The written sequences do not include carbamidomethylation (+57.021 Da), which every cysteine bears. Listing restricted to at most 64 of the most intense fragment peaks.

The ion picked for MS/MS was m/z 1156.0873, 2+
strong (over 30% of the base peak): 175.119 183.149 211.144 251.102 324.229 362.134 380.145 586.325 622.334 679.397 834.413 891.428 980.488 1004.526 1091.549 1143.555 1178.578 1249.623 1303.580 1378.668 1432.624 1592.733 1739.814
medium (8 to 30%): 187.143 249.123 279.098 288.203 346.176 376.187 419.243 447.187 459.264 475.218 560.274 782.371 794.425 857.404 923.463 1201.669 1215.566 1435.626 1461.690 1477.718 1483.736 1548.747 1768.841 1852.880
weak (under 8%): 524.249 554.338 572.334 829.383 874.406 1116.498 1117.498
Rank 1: TFPLIFDVEASSLGPDANVYR - 99%
Modified residues: none; Intensity explained: 55%; Cleavages seen: 15 of 20; Protein match: NAD(P)(+)--arginine ADP-ribosyltransferase (LOC106602776, A0A1S3RFN6); Residues: 105-125; Neutral mass: 2310.160 Da; Order not shown by the fragments: T1-F2, P15-D16, A17-Y20
Annotated peaks:
y1 175.119
y5 622.334
y7 834.413
y8 891.428
y9 1004.526
y10 1091.549
y11 1178.578
y12 1249.623
y13 1378.668
y14 1477.718
y15 1592.733
y16 1739.814
y17 1852.880
b2 249.123
b3 346.176
b4 459.264
b5 572.334
y3-H2O 419.243
y8-NH3 874.406
b5-H2O 554.338
PL-CO internal 183.149
PL internal 211.144
PLI internal 324.229
IFD internal 376.187
PLIFD internal 586.325

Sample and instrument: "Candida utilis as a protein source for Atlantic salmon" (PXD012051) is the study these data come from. Material from Salmo salar was analysed. Recorded for this sample: material: blood plasma. Proteins were subjected to digestion with trypsin. Note that the instrument was Q Exactive.